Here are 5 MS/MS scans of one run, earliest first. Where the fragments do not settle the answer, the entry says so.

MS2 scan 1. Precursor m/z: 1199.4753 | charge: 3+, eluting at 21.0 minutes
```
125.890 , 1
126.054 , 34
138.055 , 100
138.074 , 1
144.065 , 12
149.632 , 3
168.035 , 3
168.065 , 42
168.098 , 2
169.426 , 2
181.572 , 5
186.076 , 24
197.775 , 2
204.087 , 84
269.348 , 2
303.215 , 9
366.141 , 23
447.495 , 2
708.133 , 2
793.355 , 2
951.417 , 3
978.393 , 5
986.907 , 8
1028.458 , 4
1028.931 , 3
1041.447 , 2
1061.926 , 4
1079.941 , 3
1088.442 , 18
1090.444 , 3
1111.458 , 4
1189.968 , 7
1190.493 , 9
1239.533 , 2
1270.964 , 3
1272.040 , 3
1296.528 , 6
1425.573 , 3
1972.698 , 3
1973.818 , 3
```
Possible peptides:
1) FAN(HexNAc4Hex5)NTEGQC(cam)GTC(cam)TNDRK isolated at M+1 (confidence 0.90)
Mods: an N-glycan of composition HexNAc4Hex5 on N3, carbamidomethylation on C9 and carbamidomethylation on C12
Calculated monoisotopic mass: 3594.3979 Da
Intensity explained: 76%
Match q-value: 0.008
Protein match: Mucin-5AC (MUC5AC, P98088)
Residues: 5055-5071
Protein's organism: Homo sapiens
Fragment matches:
138.055,HexNAc fragment
144.065,HexNAc fragment
168.065,HexNAc-2H2O
186.076,HexNAc-H2O
204.087,HexNAc
303.215,y2
366.141,HexHexNAc
793.355,y6
951.417,y8
986.907,Y0++
1088.442,Y1++
1111.458,y9
1239.533,y10
1296.528,y11
1425.573,y12

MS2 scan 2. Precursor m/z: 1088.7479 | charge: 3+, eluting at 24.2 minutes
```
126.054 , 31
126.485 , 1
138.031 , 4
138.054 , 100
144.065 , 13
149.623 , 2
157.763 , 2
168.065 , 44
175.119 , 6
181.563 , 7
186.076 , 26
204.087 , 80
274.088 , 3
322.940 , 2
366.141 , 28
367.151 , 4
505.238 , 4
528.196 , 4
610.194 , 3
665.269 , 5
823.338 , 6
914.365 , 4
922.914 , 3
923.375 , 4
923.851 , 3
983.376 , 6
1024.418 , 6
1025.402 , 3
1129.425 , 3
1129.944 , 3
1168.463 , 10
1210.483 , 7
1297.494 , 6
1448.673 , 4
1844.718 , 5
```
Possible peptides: not identified

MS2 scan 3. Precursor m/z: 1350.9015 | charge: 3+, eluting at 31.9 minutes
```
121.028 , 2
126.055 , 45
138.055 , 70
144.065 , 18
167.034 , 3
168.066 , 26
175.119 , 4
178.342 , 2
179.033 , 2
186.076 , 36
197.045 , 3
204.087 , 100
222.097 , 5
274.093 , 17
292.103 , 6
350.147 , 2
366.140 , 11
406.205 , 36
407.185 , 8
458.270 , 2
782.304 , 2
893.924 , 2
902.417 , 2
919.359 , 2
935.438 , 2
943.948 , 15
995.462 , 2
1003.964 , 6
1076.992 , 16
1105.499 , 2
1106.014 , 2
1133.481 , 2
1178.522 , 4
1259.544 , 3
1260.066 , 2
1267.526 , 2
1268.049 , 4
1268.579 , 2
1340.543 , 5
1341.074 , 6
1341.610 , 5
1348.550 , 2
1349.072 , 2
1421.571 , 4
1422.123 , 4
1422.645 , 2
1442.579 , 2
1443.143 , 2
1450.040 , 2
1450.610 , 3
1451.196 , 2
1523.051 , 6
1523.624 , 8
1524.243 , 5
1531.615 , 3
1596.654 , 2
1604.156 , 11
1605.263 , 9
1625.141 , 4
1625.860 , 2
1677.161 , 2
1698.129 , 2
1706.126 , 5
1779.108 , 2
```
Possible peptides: no peptide assigned

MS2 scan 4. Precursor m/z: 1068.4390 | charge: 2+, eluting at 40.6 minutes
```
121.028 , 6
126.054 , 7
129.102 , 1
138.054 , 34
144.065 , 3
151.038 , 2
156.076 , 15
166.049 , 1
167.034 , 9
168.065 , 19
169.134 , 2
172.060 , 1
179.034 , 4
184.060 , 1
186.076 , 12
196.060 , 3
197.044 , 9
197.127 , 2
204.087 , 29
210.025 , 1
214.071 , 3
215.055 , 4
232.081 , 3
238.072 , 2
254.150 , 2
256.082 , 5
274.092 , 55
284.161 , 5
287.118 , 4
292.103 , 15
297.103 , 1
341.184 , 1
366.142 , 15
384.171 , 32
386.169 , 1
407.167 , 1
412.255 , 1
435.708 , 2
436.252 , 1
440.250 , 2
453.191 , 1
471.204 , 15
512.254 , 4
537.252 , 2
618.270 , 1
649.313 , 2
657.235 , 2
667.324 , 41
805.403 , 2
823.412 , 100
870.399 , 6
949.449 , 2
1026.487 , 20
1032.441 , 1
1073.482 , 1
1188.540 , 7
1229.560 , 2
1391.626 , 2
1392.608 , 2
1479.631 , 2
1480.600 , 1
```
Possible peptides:
1) GVPVS(O-HexNAc2Hex2NeuAc2)PMH (confidence 0.90)
Mods: O-linked sugar of composition HexNAc2Hex2NeuAc2 on S5
Calculated monoisotopic mass: 2134.8610 Da
Intensity explained: 81%
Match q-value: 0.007
Protein match: Mucin-5AC (MUC5AC, P98088)
Residues: 5647-5654
Protein's organism: Homo sapiens
Fragment matches:
129.102,a2
138.054,HexNAc fragment
144.065,HexNAc fragment
156.076,y1
168.065,HexNAc-2H2O
169.134,VP-CO internal
186.076,HexNAc-H2O
197.127,VP internal
204.087,HexNAc
254.150,b3
274.092,NeuAc-H2O
284.161,PVS internal
287.118,y2
292.103,NeuAc
366.142,HexHexNAc
384.171,y3
412.255,a5
440.250,b5
453.191,y4-H2O
471.204,y4
512.254,PVSPM internal
649.313,y6-H2O
657.235,HexHexNAcNeuAc
667.324,y6
823.412,Y0
1026.487,Y1

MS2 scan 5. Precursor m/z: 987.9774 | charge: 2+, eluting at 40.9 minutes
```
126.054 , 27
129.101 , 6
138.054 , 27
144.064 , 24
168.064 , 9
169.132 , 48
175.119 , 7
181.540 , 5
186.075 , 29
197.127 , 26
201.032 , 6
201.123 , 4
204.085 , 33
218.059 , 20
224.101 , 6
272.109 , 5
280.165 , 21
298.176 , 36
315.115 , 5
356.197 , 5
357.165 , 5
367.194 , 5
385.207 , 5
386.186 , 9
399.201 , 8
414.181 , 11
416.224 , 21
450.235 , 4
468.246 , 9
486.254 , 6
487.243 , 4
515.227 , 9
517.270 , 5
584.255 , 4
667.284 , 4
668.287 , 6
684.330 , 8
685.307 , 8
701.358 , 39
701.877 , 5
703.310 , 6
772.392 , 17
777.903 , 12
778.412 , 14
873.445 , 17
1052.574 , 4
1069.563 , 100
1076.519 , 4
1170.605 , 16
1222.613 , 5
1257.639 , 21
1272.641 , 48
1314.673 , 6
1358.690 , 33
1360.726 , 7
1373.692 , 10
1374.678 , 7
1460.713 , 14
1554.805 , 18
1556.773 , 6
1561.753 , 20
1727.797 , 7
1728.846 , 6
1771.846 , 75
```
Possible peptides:
1) GC(cam)PVTSTPVTAPSTPSGR plus O-linked sugar of composition HexNAc1 (+203.079 Da), site not determined (confidence 0.90)
Fragment matches:
138.054,HexNAc fragment
144.064,HexNAc fragment
168.064,HexNAc-2H2O
169.132,PV-CO internal
175.119,y1
186.075,HexNAc-H2O
197.127,PV internal
201.123,VT internal
204.085,HexNAc
218.059,b2
280.165,PVT-H2O internal
298.176,PVT internal
315.115,b3
385.207,PVTS internal
386.186,a4
399.201,y4-NH3
414.181,b4
416.224,y4
486.254,PVTST internal
515.227,b5
517.270,y5
584.255,b6-H2O
684.330,y7-NH3
685.307,b7-H2O
701.358,y7
703.310,b7
772.392,y8
777.903,y16++
873.445,y9
1069.563,y11
1170.605,y12
1257.639,y13
1358.690,y14
1554.805,y16
1771.846,Y0

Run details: The sample originates from Homo sapiens. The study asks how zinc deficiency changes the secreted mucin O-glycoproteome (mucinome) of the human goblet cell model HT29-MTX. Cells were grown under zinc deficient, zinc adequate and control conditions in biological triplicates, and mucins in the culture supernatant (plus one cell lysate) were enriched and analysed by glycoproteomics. Protease used: trypsin. Instrument = Orbitrap Eclipse; fragmentation = HCD.